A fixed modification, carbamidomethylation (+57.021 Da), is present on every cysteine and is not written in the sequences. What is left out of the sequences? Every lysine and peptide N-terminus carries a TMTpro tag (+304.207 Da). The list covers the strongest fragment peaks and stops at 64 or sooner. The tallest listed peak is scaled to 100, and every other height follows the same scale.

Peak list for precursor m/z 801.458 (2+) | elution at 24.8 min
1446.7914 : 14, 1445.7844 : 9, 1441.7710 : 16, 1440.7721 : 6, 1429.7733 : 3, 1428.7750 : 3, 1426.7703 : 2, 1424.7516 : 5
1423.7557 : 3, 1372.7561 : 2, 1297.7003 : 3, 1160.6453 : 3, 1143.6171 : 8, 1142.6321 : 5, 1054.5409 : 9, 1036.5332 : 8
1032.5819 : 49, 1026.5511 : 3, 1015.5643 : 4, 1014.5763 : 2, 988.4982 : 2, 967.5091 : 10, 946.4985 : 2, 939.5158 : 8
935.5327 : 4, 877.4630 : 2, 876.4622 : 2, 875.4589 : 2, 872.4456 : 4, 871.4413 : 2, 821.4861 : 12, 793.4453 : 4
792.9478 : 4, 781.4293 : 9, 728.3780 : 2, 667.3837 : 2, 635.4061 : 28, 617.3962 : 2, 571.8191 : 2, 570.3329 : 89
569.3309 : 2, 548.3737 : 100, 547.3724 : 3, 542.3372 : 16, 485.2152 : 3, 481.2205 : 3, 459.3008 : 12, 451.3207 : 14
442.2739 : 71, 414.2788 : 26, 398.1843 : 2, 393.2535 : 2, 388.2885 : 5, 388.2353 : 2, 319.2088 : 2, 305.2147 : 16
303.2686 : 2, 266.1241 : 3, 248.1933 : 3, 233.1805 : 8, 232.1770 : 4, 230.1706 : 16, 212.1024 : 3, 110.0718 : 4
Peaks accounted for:
y1+ 451.3207
y2+ 548.3737
y3+ 635.4061
y4+ 821.4861
y5+ 935.5327
y6+ 1032.5819
y7+ 1160.6453
b1+ 442.2739
b2+ 570.3329
b3+ 667.3837
b4+ 781.4293
b5+ 967.5091
b6+ 1054.5409
y3-H2O+ 617.3962
y6-H2O+ 1014.5763
y6-NH3+ 1015.5643
y7-H2O+ 1142.6321
y7-NH3+ 1143.6171
y7-H2O++ 571.8191
b6-H2O+ 1036.5332
a1+ 414.2788
a2+ 542.3372
a5+ 939.5158
a6+ 1026.5511
p-NH3++ 792.9478
PN internal 212.1024
PNW internal 398.1843
PNWS internal 485.2152
imm H 110.0718
tag ion 305.2147
p-NH3++ isotope 793.4453
Proposed peptides:
1. HQPNWSPK (near certain)
Formula: C61[13C]14H114N16[15N]4O18; Theoretical neutral mass: 1600.8971 Da; Matched intensity: 78%; Bonds covered: 7 of 7; From protein: Adenosine deaminase (ADA, P00813); Species: Homo sapiens

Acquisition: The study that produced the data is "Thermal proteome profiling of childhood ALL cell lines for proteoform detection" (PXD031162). This one is from Homo sapiens. For digestion, trypsin was used. MS instrument: Q Exactive HF | fragmentation: HCD.